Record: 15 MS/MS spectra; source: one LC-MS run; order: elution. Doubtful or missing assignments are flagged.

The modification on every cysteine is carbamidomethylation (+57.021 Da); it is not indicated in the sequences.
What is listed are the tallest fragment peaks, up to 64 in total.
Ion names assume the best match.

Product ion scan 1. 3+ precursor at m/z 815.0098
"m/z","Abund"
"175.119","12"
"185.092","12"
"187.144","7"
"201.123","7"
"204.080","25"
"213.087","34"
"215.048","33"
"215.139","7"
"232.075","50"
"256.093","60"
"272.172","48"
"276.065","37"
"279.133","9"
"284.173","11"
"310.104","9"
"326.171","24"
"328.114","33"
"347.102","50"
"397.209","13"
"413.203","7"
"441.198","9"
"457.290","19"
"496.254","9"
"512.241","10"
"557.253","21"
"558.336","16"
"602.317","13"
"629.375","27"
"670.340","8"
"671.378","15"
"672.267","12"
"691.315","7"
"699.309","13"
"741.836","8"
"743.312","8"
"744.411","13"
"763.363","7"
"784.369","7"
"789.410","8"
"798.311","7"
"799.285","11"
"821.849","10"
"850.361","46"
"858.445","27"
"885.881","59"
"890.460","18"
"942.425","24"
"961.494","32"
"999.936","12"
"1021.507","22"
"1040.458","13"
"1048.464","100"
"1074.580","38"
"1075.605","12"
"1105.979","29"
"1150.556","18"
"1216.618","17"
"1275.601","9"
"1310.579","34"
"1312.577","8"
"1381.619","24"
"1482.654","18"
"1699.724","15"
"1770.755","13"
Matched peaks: 175.119 y1 +R, 272.172 y2 +P, 457.290 y4 +GK, 558.336 y5 +T, 629.375 y6 +A, 858.445 y8 +ND, 1021.507 y9 +Y, 1150.556 y10 +E, 1310.579 y11 +C, 1381.619 y12 +A, 691.315 y12^2, 1482.654 y13 +T, 741.836 y13^2, 821.849 y14^2 +C, 1699.724 y15 +G, 850.361 y15^2, 1770.755 y16 +A, 885.881 y16^2, 942.425 y17^2 +I, 999.936 y18^2 +D, 1048.464 y19^2 +P, 699.309 y19^3, 1105.979 y20^2 +D, 232.075 b2 +AC, 347.102 b3 +D, 672.267 b6 +PDI, 743.312 b7 +A, 204.080 a2, 185.092 int. DP-28, 213.087 int. DP, 276.065 int. CD, 326.171 int. PDI, 328.114 int. DPD, 397.209 int. PDIA, 441.198 int. DPDI
Sequence: ACDPDIAGCTACEYNDATGKPR with an M+1 precursor (confidence 99%)
Intensity explained: 68%; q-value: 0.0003; Residues the ladder does not order: A1-C2, N15-D16, G19-K20

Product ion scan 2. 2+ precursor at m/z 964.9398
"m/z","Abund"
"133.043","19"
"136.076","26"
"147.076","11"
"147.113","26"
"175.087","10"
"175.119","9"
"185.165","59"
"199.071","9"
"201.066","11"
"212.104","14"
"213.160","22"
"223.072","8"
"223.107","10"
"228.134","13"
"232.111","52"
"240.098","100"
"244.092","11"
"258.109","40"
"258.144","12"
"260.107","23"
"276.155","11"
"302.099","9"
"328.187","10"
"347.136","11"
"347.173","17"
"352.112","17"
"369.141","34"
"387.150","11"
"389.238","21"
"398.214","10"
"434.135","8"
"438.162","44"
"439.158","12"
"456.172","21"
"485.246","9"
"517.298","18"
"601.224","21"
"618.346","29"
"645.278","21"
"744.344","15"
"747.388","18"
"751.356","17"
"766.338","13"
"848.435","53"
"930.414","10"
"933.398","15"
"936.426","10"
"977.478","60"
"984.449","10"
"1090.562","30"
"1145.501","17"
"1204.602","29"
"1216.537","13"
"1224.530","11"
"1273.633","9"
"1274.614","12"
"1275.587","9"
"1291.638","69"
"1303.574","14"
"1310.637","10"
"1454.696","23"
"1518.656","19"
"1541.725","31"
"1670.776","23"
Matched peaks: 147.113 y1 +K, 276.155 y2 +E, 389.238 y3 +L, 517.298 y4 +Q, 618.346 y5 +T, 747.388 y6 +E, 848.435 y7 +T, 977.478 y8 +E, 1090.562 y9 +L, 1204.602 y10 +N, 1291.638 y11 +S, 1454.696 y12 +Y, 1541.725 y13 +S, 1670.776 y14 +E, 258.109 b2 +EQ, 387.150 b3 +E, 258.144 y2-18, 1273.633 y11-18, 1274.614 y11-17, 240.098 b2-18, 369.141 b3-18, 456.172 b4-18, 933.398 b8-18, 228.134 int. NL, 136.076 imm. Y
Sequence: EQESYSNLETETQLEK with an M+1 precursor (confidence 99%)
Intensity explained: 54%; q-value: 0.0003; Residues the ladder does not order: E1-Q2

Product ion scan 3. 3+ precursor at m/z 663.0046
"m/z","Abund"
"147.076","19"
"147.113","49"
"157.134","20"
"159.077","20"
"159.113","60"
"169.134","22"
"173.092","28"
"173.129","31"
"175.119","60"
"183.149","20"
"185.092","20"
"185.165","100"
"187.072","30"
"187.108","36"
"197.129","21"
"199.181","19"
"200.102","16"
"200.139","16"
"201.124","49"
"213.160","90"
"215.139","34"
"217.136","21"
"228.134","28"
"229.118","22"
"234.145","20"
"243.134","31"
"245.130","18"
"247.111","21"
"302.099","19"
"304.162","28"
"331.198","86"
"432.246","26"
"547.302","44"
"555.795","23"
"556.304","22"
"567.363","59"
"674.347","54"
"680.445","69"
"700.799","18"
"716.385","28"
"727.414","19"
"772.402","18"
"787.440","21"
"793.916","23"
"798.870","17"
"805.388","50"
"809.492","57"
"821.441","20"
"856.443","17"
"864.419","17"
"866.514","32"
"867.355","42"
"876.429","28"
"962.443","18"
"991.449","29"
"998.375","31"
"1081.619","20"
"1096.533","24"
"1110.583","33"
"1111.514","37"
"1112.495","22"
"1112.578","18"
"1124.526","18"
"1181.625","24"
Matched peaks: 147.113 y1 +K, 234.145 y2 +S, 331.198 y3 +P, 432.246 y4 +T, 674.347 y6 +NQ, 805.388 y7 +M, 876.429 y8 +A, 991.449 y9 +D, 567.363 b5, 680.445 b6 +L, 809.492 b7 +E, 866.514 b8 +G, 1110.583 b10 +ED, 555.795 b10^2, 1181.625 b11 +A, 175.119 b3-18^2, 302.099 int. GED
Sequence: RPISLLEGEDAMNQTPSK with an M+1 precursor (confidence 99%)
Intensity explained: 35%; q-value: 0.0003; Residues the ladder does not order: R1-L5, N13-Q14

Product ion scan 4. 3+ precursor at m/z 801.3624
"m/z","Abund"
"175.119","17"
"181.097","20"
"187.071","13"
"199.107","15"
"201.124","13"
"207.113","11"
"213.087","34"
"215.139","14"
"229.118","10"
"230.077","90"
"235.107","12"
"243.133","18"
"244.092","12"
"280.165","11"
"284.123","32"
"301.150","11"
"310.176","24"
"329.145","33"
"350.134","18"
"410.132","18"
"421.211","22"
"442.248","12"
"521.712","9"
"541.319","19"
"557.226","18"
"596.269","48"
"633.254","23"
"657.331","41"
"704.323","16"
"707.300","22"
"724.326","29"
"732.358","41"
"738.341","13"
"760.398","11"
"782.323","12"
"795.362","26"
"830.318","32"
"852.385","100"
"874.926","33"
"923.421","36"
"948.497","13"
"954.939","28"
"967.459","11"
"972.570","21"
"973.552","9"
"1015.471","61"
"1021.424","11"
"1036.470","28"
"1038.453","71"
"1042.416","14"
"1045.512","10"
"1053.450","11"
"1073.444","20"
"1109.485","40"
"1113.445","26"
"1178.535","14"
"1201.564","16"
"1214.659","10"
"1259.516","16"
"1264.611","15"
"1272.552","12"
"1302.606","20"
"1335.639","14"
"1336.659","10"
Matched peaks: 175.119 y1 +R, 657.331 y5, 948.497 y7 +YK, 1264.611 y10 +GCV, 1335.639 y11 +A, 874.926 y16^2, 954.939 y17^2 +C, 1036.470 y18^2 +Y, 230.077 b2 +DN, 329.145 b3 +V, 301.150 a3, 244.092 int. GDA
Sequence: DNVYCGGDALAGCVYKPEQQR with an M+2 precursor (confidence 99%)
Intensity explained: 22%; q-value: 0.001; Residues the ladder does not order: D1-N2, G6-L10, G12-V14, Y15-K16, P17-Q20

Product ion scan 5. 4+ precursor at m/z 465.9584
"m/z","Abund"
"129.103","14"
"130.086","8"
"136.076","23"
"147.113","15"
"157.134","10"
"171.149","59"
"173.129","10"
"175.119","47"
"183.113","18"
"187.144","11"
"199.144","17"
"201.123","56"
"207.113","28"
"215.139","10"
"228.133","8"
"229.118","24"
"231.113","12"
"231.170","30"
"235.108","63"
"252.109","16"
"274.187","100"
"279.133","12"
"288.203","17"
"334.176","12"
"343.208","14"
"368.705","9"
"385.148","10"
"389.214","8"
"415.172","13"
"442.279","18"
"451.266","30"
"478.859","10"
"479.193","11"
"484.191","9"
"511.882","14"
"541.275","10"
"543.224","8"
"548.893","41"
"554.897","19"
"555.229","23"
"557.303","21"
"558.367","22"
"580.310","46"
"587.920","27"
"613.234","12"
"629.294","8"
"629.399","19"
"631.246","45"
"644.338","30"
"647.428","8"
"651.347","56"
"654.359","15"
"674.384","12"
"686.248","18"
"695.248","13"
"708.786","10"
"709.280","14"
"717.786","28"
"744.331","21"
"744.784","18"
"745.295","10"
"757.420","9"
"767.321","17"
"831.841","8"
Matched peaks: 175.119 y1 +R, 274.187 y2 +V, 389.214 y3 +D, 717.786 y11^2, 767.321 y12^2 +V, 831.841 y13^2 +E, 199.144 b2 +VV, 708.786 y11-18^2, 171.149 a2
Sequence: VVEVFEEQVQSCDVR, carrying a calcium ion in place of two protons (+37.947 Da) at an undetermined site (confidence 40%)

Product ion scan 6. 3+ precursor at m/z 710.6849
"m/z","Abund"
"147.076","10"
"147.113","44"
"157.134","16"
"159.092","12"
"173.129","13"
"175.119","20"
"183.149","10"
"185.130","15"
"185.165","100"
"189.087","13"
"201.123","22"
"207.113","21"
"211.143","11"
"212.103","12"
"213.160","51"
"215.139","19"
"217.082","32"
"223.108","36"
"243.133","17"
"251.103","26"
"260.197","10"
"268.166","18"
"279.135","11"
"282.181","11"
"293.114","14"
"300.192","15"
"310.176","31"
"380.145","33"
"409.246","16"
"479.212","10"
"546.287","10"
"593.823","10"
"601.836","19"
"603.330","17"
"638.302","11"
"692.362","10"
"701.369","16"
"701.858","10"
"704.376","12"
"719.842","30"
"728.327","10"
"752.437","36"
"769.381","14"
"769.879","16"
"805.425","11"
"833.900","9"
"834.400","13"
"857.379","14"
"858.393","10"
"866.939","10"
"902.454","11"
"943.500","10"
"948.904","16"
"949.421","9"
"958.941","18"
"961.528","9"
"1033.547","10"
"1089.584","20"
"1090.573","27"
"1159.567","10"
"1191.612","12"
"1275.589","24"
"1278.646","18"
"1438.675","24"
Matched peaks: 147.113 y1 +K, 310.176 y2 +Y, 409.246 y3 +V, 752.437 y6 +PFV, 1033.547 y9 +SGH, 1090.573 y10 +G, 1191.612 y11 +T, 1278.646 y12 +S, 1438.675 y13 +C, 719.842 y13^2, 769.381 y14^2 +V, 833.900 y15^2 +E, 958.941 y17^2 +SY, 213.160 b2 +VL, 300.192 b3 +S, 147.076 y2-17^2, 282.181 b3-18, 185.165 a2, 173.129 int. LS-28, 189.087 int. ST, 201.123 int. LS, 223.108 int. SY-28, 251.103 int. SY, 293.114 int. YE, 380.145 int. SYE, 479.212 int. SYEV, 769.879 y14^2+i, 834.400 y15^2+i
Sequence: VLSYEVCSTGSGHPFVVYK with an M+1 precursor (confidence 99%)
Intensity explained: 57%; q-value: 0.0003; Residues the ladder does not order: V1-L2, S11-H13, P14-V16

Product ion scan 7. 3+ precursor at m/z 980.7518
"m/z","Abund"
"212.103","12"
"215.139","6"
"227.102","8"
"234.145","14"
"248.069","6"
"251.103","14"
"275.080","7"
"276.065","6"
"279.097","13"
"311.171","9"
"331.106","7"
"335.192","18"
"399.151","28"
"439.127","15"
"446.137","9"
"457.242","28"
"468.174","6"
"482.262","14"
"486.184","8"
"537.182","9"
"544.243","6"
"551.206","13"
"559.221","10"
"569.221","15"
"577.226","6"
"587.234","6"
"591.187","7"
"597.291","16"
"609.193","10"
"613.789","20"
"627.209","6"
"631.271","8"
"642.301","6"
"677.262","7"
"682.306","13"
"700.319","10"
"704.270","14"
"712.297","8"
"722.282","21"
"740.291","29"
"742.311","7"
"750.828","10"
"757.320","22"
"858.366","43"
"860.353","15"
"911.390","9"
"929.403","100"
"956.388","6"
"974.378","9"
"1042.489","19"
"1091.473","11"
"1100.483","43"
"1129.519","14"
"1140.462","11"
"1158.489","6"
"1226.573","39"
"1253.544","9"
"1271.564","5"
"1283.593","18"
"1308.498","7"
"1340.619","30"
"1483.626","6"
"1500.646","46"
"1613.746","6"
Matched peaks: 234.145 y2 +SK, 335.192 y3 +T, 482.262 y4 +F, 597.291 y5 +D, 757.320 y6 +C, 858.366 y7 +T, 929.403 y8 +A, 1042.489 y9 +I, 1129.519 y10 +S, 1226.573 y11 +P, 613.789 y11^2, 1283.593 y12 +G, 642.301 y12^2, 1340.619 y13 +G, 1500.646 y14 +C, 750.828 y14^2, 1100.483 y21^2, 279.097 b2 +YD, 439.127 b3 +C, 627.209 b5 +ST, 740.291 b6 +L, 911.390 y8-18, 1483.626 y14-17, 742.311 y14-17^2, 1091.473 y21-18^2, 609.193 b5-18, 722.282 b6-18, 1308.498 b12-18, 251.103 a2, 712.297 a6, 212.103 int. GGP, 215.139 int. TL, 227.102 int. PE, 248.069 int. CS, 275.080 int. CGG, 276.065 int. DC, 399.151 int. PEGD, 486.184 int. PEGDS, 587.234 int. PEGDST
Sequence: YDCSTLPEGDSTICGGPSIATCDFTSK with an M+1 precursor (confidence 99%)
Intensity explained: 74%; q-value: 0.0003; Residues the ladder does not order: Y1-D2, S4-T5, P7-I13, S26-K27

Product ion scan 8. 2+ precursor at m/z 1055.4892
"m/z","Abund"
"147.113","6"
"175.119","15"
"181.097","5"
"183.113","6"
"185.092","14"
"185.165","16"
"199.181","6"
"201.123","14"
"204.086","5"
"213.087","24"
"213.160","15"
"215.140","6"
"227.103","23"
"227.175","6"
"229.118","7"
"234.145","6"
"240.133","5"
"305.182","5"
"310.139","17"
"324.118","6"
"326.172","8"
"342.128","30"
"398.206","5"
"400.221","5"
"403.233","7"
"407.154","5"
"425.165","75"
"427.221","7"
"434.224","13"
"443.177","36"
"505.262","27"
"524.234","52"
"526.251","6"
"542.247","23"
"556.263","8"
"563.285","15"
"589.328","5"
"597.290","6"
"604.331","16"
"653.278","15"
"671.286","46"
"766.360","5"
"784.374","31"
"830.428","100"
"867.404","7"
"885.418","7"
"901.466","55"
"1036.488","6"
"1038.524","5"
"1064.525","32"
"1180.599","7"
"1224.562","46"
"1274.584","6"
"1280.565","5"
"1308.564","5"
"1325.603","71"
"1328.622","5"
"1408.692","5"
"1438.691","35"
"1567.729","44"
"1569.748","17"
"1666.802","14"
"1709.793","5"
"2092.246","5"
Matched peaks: 147.113 y1 +K, 234.145 y2 +S, 305.182 y3 +A, 434.224 y4 +E, 505.262 y5 +A, 604.331 y6 +V, 830.428 y8 +PE, 901.466 y9 +A, 1064.525 y10 +Y, 1224.562 y11 +C, 1325.603 y12 +T, 1438.691 y13 +L, 1567.729 y14 +E, 1666.802 y15 +V, 213.087 b2 +DP, 342.128 b3 +E, 443.177 b4 +T, 542.247 b5 +V, 671.286 b6 +E, 784.374 b7 +L, 885.418 b8 +T, 1308.564 y12-17, 324.118 b3-18, 425.165 b4-18, 524.234 b5-18, 653.278 b6-18, 766.360 b7-18, 867.404 b8-18, 185.092 a2, 183.113 int. TV-18, 201.123 int. TV, 215.140 int. LT, 227.103 int. PE, 229.118 int. VE, 326.172 int. PEV, 427.221 int. PETV, 526.251 int. PEVAE, 556.263 int. PETVE, 597.290 int. PEVAEA
Sequence: DPETVELTCYAPEVAEASK with an M+1 precursor (confidence 99%)
Intensity explained: 82%; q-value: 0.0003; Residues the ladder does not order: D1-P2, P12-E13

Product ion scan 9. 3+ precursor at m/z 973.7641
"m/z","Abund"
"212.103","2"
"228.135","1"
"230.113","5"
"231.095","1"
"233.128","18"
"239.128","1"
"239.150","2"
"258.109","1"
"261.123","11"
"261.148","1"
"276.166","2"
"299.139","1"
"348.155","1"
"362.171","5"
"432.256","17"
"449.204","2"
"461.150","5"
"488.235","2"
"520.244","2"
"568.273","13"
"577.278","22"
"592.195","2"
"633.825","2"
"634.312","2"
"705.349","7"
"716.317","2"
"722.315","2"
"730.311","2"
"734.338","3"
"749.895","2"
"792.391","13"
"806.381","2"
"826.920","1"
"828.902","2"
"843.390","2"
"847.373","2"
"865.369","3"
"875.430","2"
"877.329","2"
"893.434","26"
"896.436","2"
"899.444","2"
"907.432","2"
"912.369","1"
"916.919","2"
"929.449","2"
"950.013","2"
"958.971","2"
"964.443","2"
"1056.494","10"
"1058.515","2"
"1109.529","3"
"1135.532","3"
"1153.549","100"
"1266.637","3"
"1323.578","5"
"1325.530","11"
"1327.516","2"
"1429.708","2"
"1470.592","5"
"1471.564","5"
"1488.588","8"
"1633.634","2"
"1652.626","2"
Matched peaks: 276.166 y2 +TR, 432.256 y4 +GV, 705.349 y7 +GTD, 792.391 y8 +S, 893.434 y9 +T, 1056.494 y10 +Y, 1153.549 y11 +P, 577.278 y11^2, 1266.637 y12 +I, 633.825 y12^2, 1429.708 y13 +Y, 348.155 b3 +FAE, 449.204 b4 +T, 734.338 b7 +N[Deamidated]GI, 865.369 b8 +M, 1325.530 b12, 1488.588 b13 +Y, 875.430 y9-18, 520.244 y10-17^2, 1135.532 y11-18, 568.273 y11-18^2, 716.317 b7-18, 847.373 b8-18, 1470.592 b13-18, 1471.564 b13-17, 1633.634 b14-18, 233.128 int. PY-28, 261.123 int. PY, 362.171 int. PYT, 461.150 int. TEDD
Sequence: FAETN[Deamidated]GIMTEDDYYIPYTSGTDGVTR with an M+2 precursor (confidence 90%)
Intensity explained: 82%; Residues the ladder does not order: F1-E3, N5-I7, T9-D12, G20-D22, G23-V24, T25-R26

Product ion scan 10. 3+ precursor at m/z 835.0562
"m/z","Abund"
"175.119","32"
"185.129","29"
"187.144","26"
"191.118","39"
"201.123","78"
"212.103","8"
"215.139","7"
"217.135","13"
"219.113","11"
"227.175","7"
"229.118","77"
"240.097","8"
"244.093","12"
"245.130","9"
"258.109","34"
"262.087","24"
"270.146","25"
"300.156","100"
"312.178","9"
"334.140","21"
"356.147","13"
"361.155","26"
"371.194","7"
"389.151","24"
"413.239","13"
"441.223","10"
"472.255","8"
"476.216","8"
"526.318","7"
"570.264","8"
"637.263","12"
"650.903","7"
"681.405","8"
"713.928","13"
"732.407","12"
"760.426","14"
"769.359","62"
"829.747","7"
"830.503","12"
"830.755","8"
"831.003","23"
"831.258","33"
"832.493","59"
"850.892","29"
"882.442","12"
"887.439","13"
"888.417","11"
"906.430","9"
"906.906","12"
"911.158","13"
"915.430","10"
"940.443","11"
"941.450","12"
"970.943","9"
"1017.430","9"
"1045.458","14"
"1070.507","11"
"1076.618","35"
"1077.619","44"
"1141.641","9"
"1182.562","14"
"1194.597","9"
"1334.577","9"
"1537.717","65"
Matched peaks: 175.119 y1 +R, 312.178 y2 +H, 441.223 y3 +E, 570.264 y4 +E, 940.443 y7 +QEI, 1537.717 y12, 769.359 y12^2, 850.892 y13^2 +Y, 229.118 b2 +DI, 300.156 b3 +A, 413.239 b4 +L, 201.123 a2, 356.147 int. PEE, 371.194 int. LEQ, 389.151 int. MEQ, 941.450 y7+i
Sequence: DIALMEQYPEELEQEIEEHR with an M+2 precursor (confidence 98%)
Intensity explained: 42%; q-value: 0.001; Residues the ladder does not order: D1-I2, M5-Q7, P9-E13, Q14-I16

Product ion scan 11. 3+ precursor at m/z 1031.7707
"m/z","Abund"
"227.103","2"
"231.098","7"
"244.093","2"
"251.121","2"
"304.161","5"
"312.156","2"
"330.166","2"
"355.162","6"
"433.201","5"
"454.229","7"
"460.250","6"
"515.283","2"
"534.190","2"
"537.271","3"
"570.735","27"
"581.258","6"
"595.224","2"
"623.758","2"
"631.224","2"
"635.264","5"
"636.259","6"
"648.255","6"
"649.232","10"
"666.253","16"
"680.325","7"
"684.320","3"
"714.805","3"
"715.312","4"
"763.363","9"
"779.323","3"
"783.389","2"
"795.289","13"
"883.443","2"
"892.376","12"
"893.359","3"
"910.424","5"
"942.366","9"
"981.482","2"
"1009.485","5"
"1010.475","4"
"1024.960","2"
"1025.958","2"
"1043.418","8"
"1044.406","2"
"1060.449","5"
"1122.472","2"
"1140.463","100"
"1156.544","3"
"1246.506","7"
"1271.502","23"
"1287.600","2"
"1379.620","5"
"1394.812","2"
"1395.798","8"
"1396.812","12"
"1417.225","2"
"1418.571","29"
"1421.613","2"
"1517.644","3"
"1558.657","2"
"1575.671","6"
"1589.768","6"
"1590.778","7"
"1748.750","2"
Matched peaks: 304.161 y2 +ER, 433.201 y3 +E, 635.264 y5 +SD, 795.289 y6 +C, 942.366 y7 +F, 1043.418 y8 +T, 1140.463 y9 +P, 570.735 y9^2, 1271.502 y10 +M, 636.259 y10^2, 1418.571 y11 +F, 1517.644 y12 +V, 595.224 b5, 666.253 b6 +A, 1060.449 b10, 1246.506 b12 +GE, 1575.671 b15 +VTE, 1122.472 y9-18, 648.255 b6-18, 649.232 b6-17, 1558.657 b15-17, 251.121 a2, 227.103 int. PE, 231.098 int. TE, 312.156 int. EVT-18, 330.166 int. EVT, 355.162 int. EPAG, 454.229 int. PAGEV, 581.258 int. PEPAGE
Sequence: MFDNSAPEPAGEVTEVFMPTFCSDEER with an M+1 precursor (confidence 99%)
Intensity explained: 69%; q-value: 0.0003; Residues the ladder does not order: M1-S5, P7-A10, G11-E12, V13-E15, S23-D24, E26-R27

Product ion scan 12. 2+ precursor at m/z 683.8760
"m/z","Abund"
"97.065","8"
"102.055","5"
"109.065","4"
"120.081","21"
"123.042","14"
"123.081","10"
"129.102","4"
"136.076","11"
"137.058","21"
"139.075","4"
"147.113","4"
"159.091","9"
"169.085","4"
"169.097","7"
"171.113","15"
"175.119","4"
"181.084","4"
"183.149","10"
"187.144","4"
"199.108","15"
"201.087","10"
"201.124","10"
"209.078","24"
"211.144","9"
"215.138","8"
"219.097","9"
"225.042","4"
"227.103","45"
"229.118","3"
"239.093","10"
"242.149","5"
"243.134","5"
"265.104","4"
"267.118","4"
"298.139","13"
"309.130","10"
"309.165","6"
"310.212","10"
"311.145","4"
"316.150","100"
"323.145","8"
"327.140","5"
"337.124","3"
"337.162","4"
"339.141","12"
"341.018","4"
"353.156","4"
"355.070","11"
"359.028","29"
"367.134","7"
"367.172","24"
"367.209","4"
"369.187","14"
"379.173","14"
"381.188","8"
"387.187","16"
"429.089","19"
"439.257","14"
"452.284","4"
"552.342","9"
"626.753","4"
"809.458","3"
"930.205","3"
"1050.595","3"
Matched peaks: 219.097 y2 +EA, 316.150 y3 +P, 387.187 y4 +A, 171.113 b2 +VA, 242.149 b3 +A, 452.284 b5 +PI, 1050.595 b10, 201.087 y2-18, 298.139 y3-18, 310.212 int. PIV, 439.257 int. PIVE, 552.342 int. PIVEL, 102.055 imm. E, 159.091 imm. W
Sequence: VAAPIVELWAPEA with an M+1 precursor (confidence 99%)
Intensity explained: 32%; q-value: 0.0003; Residues the ladder does not order: V1-A2, P4-I5, V6-W9, E12-A13

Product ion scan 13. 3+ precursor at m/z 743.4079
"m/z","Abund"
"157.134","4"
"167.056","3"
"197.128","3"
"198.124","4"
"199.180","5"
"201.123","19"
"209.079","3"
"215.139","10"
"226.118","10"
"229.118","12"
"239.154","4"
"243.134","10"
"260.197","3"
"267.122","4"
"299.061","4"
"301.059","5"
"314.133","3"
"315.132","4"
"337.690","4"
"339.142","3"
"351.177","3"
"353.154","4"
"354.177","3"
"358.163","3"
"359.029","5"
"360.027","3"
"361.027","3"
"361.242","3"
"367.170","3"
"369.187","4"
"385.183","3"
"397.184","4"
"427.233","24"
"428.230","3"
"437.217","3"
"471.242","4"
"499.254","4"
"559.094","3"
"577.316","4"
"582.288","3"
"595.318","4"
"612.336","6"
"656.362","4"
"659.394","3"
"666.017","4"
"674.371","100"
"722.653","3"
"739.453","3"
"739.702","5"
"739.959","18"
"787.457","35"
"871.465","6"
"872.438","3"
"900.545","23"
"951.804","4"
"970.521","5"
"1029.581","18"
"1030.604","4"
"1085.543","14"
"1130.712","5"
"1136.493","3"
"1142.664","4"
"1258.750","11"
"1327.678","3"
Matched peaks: 361.242 y3 +LTK, 577.316 y5 +SE, 674.371 y6 +P, 337.690 y6^2, 787.457 y7 +L, 900.545 y8 +L, 1029.581 y9 +E, 1142.664 y10 +L, 499.254 b5, 612.336 b6 +L, 871.465 b9 +TSA, 970.521 b10 +V, 1085.543 b11 +D, 1327.678 b13 +LE, 656.362 y6-18, 595.318 b6-17, 157.134 a2, 197.128 int. LT-18, 201.123 int. DL-28, 215.139 int. LT, 229.118 int. DL, 243.134 int. LE, 314.133 int. PSE, 315.132 int. AEN, 358.163 int. DLE, 471.242 int. DLEL
Sequence: LAENALTSAVDLELLPSELTK with an M+1 precursor (confidence 98%)
Intensity explained: 62%; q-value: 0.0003; Residues the ladder does not order: L1-A5, T7-A9, S17-E18, L19-K21

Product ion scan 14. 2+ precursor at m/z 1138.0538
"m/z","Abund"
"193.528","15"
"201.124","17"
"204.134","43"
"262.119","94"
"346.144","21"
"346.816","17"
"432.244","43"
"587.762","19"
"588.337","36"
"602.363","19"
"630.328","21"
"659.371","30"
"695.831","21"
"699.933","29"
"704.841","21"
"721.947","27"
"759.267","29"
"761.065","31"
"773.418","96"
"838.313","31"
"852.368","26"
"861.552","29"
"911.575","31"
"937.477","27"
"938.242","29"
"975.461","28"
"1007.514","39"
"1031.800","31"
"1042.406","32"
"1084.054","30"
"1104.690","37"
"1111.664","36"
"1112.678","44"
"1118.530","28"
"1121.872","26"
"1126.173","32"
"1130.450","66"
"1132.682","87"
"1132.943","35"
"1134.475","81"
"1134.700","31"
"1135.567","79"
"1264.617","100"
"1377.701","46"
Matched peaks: 204.134 y2 +GK, 432.244 y4 +DL, 588.337 y6 +GV, 659.371 y7 +A, 773.418 y8 +N, 1007.514 y10 +AY, 1135.567 y11 +Q, 1264.617 y12 +E, 1377.701 y13 +L, 262.119 b2 +FN
Sequence: FNYTEELLEQAYNAGVDLGK with an M+1 precursor (confidence 99%)
Intensity explained: 36%; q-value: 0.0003; Residues the ladder does not order: F1-N2, Y3-L7, A11-Y12, G15-V16, D17-L18, G19-K20

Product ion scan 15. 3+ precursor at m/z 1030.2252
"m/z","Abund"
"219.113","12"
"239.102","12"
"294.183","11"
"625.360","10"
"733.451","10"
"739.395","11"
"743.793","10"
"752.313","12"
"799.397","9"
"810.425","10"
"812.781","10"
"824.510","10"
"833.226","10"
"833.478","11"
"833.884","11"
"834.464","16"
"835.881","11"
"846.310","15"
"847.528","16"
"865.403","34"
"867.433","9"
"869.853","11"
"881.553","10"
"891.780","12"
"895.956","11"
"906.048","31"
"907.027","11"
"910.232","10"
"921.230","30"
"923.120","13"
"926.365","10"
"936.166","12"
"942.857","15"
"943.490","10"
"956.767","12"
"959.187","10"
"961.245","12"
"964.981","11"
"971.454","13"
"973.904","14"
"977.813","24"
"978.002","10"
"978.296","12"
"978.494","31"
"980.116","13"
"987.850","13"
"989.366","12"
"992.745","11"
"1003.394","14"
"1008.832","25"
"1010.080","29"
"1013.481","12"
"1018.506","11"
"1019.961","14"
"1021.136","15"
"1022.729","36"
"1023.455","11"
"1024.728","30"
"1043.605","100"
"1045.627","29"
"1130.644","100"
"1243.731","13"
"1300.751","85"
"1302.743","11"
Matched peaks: 833.478 y7, 1043.605 y9 +PI, 1130.644 y10 +S, 1243.731 y11 +L, 1300.751 y12 +G, 219.113 b2 +AF, 752.313 b7, 865.403 b8 +I, 978.494 b9 +I, 834.464 y16-18^2, 625.360 int. PLTLAE
Sequence: AFADAFEIIPLTLAENAGLSPITTLTELR with an M+1 precursor (confidence 90%)
Intensity explained: 36%; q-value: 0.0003; Residues the ladder does not order: A1-F2, A3-E7, P10-A17, P21-I22, T23-R29

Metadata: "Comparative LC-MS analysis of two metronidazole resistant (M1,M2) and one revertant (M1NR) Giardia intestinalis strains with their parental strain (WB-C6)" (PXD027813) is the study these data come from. The specimen is from Giardia lamblia ATCC 50803. Conditions of this sample: material: trophozoite cells; medium: TYI-S-33; strain: WB-C6; genotype: parental, metronidazole sensitive. Peptides were produced with trypsin as the protease. Spectra were recorded on Q Exactive Plus using HCD fragmentation.